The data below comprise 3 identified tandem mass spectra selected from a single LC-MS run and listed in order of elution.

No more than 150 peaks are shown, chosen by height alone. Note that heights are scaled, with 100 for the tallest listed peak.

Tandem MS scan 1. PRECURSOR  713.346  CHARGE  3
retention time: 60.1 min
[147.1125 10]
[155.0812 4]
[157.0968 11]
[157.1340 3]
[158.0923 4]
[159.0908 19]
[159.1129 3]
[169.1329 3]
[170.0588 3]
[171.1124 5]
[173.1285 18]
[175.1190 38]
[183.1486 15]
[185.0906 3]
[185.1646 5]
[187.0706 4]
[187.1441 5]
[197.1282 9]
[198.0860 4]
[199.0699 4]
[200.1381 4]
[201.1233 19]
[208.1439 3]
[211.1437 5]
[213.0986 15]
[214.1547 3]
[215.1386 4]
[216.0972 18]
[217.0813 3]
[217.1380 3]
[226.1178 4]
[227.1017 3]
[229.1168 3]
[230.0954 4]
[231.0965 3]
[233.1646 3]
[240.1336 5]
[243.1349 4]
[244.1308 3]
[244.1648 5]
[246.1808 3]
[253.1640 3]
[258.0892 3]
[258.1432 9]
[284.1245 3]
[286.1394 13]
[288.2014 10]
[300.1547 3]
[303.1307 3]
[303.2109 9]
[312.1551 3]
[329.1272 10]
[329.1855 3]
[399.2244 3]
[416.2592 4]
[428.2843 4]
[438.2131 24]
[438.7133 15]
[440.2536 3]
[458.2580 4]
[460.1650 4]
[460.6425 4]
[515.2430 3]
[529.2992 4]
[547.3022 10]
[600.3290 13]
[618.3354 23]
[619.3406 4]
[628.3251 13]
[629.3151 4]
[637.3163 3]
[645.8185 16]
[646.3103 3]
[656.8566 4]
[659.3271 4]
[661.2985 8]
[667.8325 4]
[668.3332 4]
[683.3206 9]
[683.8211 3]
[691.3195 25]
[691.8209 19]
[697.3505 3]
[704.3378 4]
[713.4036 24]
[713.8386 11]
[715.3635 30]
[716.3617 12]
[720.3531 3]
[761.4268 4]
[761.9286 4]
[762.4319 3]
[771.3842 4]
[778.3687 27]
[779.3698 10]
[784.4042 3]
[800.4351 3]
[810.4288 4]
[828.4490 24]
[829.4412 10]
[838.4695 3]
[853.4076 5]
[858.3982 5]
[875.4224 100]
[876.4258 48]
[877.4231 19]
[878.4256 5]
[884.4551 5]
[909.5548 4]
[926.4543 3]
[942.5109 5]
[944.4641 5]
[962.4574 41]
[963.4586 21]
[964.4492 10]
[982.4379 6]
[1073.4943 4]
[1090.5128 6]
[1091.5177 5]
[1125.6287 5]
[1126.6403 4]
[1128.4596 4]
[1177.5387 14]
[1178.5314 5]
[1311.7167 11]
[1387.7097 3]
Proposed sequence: SLKEAADIMSQSPC(+57.02)AMQIR picked at isotope +2 (confidence 99%)
Theoretical neutral mass: 2135.0173 Da | Explained intensity: 58%
Labelled peaks: 157.0968 int(SP-CO) | 158.0923 y1-NH3 | 173.1285 a2 | 175.1190 y1 | 185.0906 int(SP) | 187.0706 int(AD) | 198.0860 int(SQ-H2O) | 201.1233 b2 | 216.0972 int(SQ) | 229.1168 int(DI) | 230.0954 int(PC(+57.02)-CO) | 240.1336 int(KE-H2O) | 258.0892 int(PC(+57.02)) | 258.1432 int(KE) | 288.2014 y2 | 300.1547 int(ADI) | 303.1307 int(SQS) | 329.1272 int(PC(+57.02)A) | 416.2592 y3 | 438.2131 y7²⁺ | 438.7133 y7²⁺ iso1 | 440.2536 b4-H2O | 458.2580 b4 | 460.1650 int(PC(+57.02)AM) | 515.2430 b10-NH3²⁺ | 529.2992 b5 | 547.3022 y4 | 600.3290 b6 | 618.3354 y5 | 619.3406 y5 iso1 | 697.3505 b7-H2O | 715.3635 b7 | 716.3617 b7 iso1 | 778.3687 y6 | 779.3698 y6 iso1 | 810.4288 b8-H2O | 828.4490 b8 | 858.3982 y7-NH3 | 875.4224 y7 | 876.4258 y7 iso1 | 877.4231 y7 iso2 | 878.4256 y7 iso3 | 962.4574 y8 | 963.4586 y8 iso1 | 1073.4943 y9-NH3 | 1090.5128 y9 | 1091.5177 y9 iso1 | 1177.5387 y10

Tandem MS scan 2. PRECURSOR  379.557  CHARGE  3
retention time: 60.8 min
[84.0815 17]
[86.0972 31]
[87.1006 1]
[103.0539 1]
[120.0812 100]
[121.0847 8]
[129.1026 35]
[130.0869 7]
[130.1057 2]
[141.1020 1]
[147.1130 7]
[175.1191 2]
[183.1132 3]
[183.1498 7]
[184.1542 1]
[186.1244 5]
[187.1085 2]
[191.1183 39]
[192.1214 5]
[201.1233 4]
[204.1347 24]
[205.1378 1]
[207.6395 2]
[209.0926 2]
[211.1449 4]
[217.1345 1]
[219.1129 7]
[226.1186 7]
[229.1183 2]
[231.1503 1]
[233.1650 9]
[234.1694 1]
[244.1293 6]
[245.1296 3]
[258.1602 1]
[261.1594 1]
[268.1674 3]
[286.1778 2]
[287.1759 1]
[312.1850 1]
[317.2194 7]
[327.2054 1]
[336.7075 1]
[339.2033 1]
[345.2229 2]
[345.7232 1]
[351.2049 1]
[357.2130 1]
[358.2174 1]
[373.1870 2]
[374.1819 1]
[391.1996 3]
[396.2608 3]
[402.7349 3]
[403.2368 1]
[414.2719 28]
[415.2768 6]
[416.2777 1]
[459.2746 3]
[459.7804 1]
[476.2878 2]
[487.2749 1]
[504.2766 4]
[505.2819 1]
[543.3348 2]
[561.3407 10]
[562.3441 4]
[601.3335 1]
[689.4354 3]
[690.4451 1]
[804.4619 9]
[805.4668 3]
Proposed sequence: KDEHIVPIGK picked at isotope +1 (confidence 99%)
Theoretical neutral mass: 1134.6397 Da | Explained intensity: 43%
Labelled peaks: 84.0815 K-NH3 immonium | 86.0972 L/I immonium | 87.1006 L/I immonium iso1 | 129.1026 y1-H2O | 130.0869 y1-NH3 | 130.1057 y1-H2O iso1 | 147.1130 y1 | 186.1244 y2-H2O | 187.1085 y2-NH3 | 204.1347 y2 | 205.1378 y2 iso1 | 207.6395 y4²⁺ | 226.1186 b2-H2O | 244.1293 b2 | 268.1674 int(PIG) | 317.2194 y3 | 396.2608 y4-H2O | 414.2719 y4 | 415.2768 y4 iso1 | 416.2777 y4 iso2 | 504.2766 y9²⁺

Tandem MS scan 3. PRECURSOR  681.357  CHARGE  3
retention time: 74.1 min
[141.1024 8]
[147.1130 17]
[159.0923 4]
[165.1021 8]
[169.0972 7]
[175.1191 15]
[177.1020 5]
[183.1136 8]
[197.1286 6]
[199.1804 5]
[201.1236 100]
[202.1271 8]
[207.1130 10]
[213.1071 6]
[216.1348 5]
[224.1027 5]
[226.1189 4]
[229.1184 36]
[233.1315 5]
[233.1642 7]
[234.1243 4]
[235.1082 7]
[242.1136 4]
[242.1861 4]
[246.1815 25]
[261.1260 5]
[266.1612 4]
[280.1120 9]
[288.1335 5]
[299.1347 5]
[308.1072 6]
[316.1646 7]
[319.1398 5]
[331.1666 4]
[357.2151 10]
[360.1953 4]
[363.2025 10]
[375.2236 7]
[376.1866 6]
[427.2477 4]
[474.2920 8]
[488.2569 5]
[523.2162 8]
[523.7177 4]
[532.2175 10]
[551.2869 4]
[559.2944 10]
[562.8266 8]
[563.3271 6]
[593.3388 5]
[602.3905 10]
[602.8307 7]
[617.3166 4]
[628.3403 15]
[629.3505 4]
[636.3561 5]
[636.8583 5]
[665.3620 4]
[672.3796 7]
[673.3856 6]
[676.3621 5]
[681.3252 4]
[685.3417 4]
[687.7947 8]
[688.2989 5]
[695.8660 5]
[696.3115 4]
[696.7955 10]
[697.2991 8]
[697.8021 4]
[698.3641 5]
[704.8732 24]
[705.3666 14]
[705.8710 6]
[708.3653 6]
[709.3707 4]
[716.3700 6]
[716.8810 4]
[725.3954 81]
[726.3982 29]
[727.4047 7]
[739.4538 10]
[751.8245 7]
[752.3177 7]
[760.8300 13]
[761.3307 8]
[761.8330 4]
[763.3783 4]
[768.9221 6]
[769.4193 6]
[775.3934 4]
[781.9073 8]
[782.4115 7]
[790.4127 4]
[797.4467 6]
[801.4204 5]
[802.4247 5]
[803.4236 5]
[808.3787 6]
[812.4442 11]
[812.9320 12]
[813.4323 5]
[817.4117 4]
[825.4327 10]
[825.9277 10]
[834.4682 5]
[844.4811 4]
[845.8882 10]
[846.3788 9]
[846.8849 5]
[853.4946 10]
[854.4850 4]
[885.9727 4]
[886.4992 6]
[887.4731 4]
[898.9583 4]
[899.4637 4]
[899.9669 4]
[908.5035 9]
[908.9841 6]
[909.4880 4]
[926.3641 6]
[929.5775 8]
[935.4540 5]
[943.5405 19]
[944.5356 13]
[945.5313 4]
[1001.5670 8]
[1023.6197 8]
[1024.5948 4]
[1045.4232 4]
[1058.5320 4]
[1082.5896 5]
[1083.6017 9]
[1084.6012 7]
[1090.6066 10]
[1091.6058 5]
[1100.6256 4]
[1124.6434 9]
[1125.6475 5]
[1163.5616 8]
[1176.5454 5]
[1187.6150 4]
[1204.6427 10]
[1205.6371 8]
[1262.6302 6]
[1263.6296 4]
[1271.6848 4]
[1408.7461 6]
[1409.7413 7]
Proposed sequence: DLFSK(+43.01)GFNFGFHKVEVK (confidence 85%); none of these (confidence 15%)
Theoretical neutral mass: 2041.0421 Da | Explained intensity: 33%
Labelled peaks: 147.1130 y1 | 201.1236 a2 | 202.1271 a2 iso1 | 229.1184 b2 | 246.1815 y2 | 316.1646 int(SK(+43.01)G) | 319.1398 int(GFN) | 357.2151 y3-H2O | 375.2236 y3 | 376.1866 b3 | 474.2920 y4 | 602.3905 y5 | 602.8307 y10²⁺ | 676.3621 y11²⁺ | 695.8660 y12-H2O²⁺ | 704.8732 y12²⁺ | 739.4538 y6 | 781.9073 y13-NH3²⁺ | 782.4115 y13-NH3²⁺ iso1 | 825.4327 y14-NH3²⁺ | 825.9277 y14-NH3²⁺ iso1 | 943.5405 y8 | 944.5356 y8 iso1 | 945.5313 y8 iso2 | 1090.6066 y9 | 1091.6058 y9 iso1 | 1187.6150 y10-NH3 | 1204.6427 y10 | 1205.6371 y10 iso1 | 1408.7461 y12 | 1409.7413 y12 iso1

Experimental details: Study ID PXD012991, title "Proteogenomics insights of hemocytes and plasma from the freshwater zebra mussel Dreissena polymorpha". The specimen is from Dreissena polymorpha. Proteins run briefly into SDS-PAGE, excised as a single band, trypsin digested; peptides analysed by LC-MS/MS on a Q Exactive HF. Peptides were produced with trypsin as the protease.